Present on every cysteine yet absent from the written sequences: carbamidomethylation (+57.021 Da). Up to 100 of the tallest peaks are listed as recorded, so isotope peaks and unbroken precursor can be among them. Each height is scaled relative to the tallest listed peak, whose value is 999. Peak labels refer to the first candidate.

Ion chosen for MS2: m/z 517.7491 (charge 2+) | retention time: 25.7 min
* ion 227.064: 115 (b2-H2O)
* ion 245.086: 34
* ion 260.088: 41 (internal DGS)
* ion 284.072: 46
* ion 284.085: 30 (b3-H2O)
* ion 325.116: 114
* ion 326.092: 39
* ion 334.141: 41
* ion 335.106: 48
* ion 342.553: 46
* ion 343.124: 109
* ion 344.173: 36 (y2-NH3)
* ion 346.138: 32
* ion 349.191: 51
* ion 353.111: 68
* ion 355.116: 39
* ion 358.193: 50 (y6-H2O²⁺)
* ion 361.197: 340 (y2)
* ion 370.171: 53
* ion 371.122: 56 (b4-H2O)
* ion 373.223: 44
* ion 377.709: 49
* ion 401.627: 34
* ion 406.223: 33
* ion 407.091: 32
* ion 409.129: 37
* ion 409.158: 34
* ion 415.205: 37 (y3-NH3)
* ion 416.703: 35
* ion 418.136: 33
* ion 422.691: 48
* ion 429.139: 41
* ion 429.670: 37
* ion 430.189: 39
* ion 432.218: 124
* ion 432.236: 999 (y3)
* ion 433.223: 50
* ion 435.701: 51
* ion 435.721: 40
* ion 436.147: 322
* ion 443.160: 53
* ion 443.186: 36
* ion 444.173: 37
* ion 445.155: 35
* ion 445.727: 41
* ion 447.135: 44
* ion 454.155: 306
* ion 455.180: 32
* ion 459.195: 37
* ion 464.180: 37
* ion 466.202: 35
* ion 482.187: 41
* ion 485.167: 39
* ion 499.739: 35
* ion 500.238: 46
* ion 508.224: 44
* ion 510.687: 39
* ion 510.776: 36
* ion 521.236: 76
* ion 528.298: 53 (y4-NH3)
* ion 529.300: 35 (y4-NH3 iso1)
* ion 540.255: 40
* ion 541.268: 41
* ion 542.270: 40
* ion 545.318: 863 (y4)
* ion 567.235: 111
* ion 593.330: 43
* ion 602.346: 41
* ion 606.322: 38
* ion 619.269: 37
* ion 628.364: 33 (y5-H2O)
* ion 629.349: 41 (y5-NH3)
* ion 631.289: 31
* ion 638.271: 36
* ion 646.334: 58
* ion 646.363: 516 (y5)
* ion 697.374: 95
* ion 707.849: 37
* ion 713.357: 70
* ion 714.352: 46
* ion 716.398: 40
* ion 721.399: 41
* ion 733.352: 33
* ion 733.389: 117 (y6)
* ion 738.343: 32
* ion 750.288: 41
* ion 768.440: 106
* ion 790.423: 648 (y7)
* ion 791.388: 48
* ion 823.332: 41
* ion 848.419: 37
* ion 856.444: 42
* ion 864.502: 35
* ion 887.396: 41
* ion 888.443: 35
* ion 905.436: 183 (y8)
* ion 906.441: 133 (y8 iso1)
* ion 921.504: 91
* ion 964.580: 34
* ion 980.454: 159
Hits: {"EDGSTLAWR": "99%"}
Bonds covered: 7 of 8 | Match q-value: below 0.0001 | Protein's organism: Caulobacter vibrioides | Residues the ladder does not order: W8-R9

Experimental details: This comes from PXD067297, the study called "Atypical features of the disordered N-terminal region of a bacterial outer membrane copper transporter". Source organism: Caulobacter vibrioides NA1000. Recorded for this sample: strain: NA1000; medium: PYE. For digestion, trypsin was used. The experiment used timsTOF Pro as its mass spectrometer.